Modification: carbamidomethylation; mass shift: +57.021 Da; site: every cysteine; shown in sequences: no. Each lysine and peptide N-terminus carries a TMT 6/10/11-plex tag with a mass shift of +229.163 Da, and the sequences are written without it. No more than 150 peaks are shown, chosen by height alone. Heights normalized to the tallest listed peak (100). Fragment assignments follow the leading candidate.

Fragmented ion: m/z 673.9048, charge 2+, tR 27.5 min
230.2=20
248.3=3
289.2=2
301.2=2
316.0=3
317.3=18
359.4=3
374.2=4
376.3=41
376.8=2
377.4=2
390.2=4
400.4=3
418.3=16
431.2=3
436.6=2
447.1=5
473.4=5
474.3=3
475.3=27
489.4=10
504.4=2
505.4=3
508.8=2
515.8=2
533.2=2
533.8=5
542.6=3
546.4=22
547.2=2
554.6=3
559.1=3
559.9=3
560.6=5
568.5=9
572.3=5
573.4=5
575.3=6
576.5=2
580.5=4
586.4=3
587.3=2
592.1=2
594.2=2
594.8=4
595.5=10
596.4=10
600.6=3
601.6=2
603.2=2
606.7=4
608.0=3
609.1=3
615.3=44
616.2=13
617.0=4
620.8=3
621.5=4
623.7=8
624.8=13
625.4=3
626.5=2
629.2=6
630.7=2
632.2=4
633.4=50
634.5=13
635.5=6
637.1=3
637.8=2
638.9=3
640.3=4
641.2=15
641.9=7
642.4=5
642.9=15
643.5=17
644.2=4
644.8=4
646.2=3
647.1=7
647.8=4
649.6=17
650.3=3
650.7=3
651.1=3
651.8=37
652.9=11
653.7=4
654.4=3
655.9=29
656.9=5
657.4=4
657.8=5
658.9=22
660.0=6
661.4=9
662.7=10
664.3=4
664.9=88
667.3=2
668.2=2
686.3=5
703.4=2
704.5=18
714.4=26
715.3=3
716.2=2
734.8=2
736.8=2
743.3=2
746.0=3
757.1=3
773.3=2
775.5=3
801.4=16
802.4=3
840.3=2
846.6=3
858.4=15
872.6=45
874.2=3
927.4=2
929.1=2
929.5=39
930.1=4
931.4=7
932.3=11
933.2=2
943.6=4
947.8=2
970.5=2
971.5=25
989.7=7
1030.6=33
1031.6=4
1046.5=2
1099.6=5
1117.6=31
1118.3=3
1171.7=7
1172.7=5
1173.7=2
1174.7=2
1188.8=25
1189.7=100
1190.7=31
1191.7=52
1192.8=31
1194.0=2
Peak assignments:
289.2: a(1)
317.3: b(1)
376.3: y(1)
418.3: b(2)
475.3: b(3)
489.4: y(2)
546.4: y(3)
572.3: b(4)
625.4: b(5)-H2O
633.4: y(4)
634.5: y(4) isotope
643.5: b(5)
664.9: prec-H2O^2+
704.5: y(5)
714.4: b(6)
715.3: b(6) isotope
775.5: y(6)
801.4: b(7)
802.4: b(7) isotope
858.4: b(8)
872.6: y(7)
929.5: y(8)
971.5: b(9)
1030.6: y(9)
1031.6: y(9) isotope
Top hit: STGPAASGLK
Match confidence: 0.99
Molecular formula: C53[13C]8H105N13[15N]2O18
Share of listed intensity explained: 37%
Backbone bonds with an ion: 9 of 9
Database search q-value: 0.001
Source protein: Protein Jumonji (Jarid2, Q62315)
Neutral mass: 1345.795 Da
Residues whose order the peaks leave open: none

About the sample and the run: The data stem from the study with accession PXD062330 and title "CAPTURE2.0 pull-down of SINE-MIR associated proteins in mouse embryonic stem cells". The sample is from Mus musculus. Sample conditions: strain: embryonic stem cells; material: cells; extract: CAPTURE2.0 biotin pull-down (biotinylated dCas9 with MIR-targeting sgRNAs). The protease here was trypsin. Instrument: Orbitrap Eclipse; fragmentation: CID. Fragment m/z values are accurate only to about 0.5.